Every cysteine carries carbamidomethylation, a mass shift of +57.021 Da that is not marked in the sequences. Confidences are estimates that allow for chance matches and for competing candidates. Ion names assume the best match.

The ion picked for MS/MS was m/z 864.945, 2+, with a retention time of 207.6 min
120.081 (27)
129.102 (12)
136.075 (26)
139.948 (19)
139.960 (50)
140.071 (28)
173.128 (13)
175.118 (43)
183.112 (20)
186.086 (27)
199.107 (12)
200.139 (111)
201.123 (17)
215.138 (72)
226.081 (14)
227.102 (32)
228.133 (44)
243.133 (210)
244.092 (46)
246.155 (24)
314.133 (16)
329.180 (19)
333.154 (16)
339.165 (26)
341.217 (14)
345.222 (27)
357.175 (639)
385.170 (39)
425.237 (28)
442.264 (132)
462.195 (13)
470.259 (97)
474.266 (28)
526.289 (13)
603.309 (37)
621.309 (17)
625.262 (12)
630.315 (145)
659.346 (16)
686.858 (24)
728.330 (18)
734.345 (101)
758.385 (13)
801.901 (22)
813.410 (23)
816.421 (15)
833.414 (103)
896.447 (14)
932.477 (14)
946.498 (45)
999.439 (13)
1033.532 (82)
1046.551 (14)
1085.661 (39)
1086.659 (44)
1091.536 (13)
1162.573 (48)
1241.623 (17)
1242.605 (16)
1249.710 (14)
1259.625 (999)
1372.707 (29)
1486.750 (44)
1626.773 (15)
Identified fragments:
* 175.118 = y1
* 246.155 = y2
* 345.222 = y3
* 474.266 = y4
* 603.309 = y5
* 734.345 = y6
* 833.414 = y7
* 946.498 = y8
* 1033.532 = y9
* 1162.573 = y10
* 1259.625 = y11
* 630.315 = y11++
* 1372.707 = y12
* 686.858 = y12++
* 1486.750 = y13
* 243.133 = b2
* 357.175 = b3
* 470.259 = b4
* 1241.623 = y11-H2O
* 1242.605 = y11-NH3
* 621.309 = y11-H2O++
* 339.165 = b3-H2O
* 215.138 = a2
* 329.180 = a3
* 442.264 = a4
* 173.128 = internal SL-CO
* 183.112 = internal SL-H2O
* 199.107 = internal PE-CO
* 200.139 = internal NL-CO
* 201.123 = internal SL
* 226.081 = internal EN-H2O
* 227.102 = internal PE
* 228.133 = internal NL
* 244.092 = internal EN
* 314.133 = internal PES
* 526.289 = internal PESLV
First choice: IENLPESLVMEEVAR
Probability: 0.99
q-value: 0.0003; Neutral mass: 1727.875 Da; Residues whose order the peaks leave open: I1-E2

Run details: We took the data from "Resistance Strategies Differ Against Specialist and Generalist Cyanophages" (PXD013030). Sample details: organism: Synechococcus; treatment: cyanophage infection. Proteins were subjected to digestion with trypsin. Setup: Q Exactive, HCD.